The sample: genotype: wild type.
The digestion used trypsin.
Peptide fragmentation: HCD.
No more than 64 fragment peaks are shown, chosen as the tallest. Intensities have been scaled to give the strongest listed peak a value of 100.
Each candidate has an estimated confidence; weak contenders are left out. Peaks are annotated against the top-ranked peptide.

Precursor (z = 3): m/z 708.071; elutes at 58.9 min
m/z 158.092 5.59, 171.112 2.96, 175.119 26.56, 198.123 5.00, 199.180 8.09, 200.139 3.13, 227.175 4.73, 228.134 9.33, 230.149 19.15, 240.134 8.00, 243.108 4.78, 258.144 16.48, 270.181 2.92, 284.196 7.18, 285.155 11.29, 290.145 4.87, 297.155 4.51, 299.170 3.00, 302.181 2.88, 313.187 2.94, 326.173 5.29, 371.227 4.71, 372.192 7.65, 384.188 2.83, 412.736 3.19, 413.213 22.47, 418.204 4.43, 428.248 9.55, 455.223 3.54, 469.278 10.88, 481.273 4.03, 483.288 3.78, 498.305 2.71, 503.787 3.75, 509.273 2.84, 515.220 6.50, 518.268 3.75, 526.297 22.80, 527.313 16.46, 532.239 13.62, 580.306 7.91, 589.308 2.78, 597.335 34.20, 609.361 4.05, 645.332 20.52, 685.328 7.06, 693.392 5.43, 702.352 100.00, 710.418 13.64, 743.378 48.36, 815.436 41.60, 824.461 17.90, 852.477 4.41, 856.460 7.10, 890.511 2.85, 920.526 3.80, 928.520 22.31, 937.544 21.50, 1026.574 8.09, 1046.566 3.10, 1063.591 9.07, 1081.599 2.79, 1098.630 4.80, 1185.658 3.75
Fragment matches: 158.092 [y1-NH3], 171.112 [b1], 175.119 [y1], 199.180 [internal II-CO], 200.139 [internal IN-CO], 227.175 [internal II], 228.134 [internal IN], 240.134 [internal LSG-H2O], 243.108 [internal NQ], 258.144 [internal LSG], 284.196 [internal GII], 285.155 [b2], 290.145 [y2], 299.170 [internal AIN], 313.187 [internal QLA], 371.227 [internal LSGI], 413.213 [b3], 418.204 [y3], 428.248 [internal INLS], 498.305 [a4], 509.273 [b4-NH3], 515.220 [y4-NH3], 526.297 [b4], 580.306 [b5-NH3], 597.335 [b5], 645.332 [y5], 685.328 [y6-NH3], 693.392 [b6-NH3], 702.352 [y6], 710.418 [b6], 815.436 [y7], 824.461 [b7], 920.526 [b8-NH3], 928.520 [y8], 937.544 [b8], 1063.591 [b10-H2O], 1081.599 [b10], 1098.630 [y10], 1185.658 [y11]
Ranking:
1) [+57.0215]-LNQLAINLSGIILGINQDR, probability 0.80
Measured neutral mass: 2121.191 Da